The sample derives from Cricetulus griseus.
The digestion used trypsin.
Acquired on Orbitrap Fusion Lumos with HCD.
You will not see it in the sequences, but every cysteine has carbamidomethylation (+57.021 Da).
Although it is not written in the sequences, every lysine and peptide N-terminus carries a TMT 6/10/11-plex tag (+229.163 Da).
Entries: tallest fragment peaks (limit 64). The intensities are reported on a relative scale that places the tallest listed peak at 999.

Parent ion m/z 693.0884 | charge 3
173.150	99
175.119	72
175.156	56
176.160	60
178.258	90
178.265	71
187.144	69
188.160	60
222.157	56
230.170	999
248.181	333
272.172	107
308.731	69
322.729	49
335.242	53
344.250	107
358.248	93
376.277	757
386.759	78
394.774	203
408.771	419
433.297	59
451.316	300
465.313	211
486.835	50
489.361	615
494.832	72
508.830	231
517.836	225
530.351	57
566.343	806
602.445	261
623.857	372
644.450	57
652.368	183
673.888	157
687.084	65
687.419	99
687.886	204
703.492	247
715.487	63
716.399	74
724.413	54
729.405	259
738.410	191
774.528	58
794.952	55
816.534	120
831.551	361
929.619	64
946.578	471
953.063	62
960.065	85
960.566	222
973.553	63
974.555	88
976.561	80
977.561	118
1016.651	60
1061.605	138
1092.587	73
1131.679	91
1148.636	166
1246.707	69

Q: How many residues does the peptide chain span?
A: The peptide has 14 residues.

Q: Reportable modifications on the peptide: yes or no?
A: Affirmative: deamidation on N7.

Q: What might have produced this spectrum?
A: GKATISN[Deamidated]DGATILK
Match confidence: firm

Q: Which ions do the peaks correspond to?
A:
* 230.170 = tag ion
* 566.343 = b7(2+)
* 376.277 = y1
* 489.361 = y2
* 946.578 = y7
* 408.771 = b4(2+)
* 623.857 = b8(2+)
* 831.551 = y6
* 602.445 = y3
* 729.405 = b11-18(2+)
* 703.492 = y4
* 508.830 = b6(2+)
* 465.313 = b5(2+)
* 687.886 = b10(2+)
* 738.410 = b11(2+)
* 652.368 = b9(2+)
* 1148.636 = y9
* 1061.605 = y8
* 816.534 = b4
* 687.419 = p-17(3+)
* 358.248 = b3(2+)
* 1131.679 = b7
* 1246.707 = b8
* 687.084 = p-18(3+)
* 929.619 = b5
* 715.487 = b3
* 1016.651 = b6
* 774.528 = y5
* 644.450 = b2
* 530.351 = int. KAT
* 794.952 = b12(2+)
* 322.729 = b2(2+)

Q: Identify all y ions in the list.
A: y1, y2, y3, y4, y5, y6, y7, y8 and y9.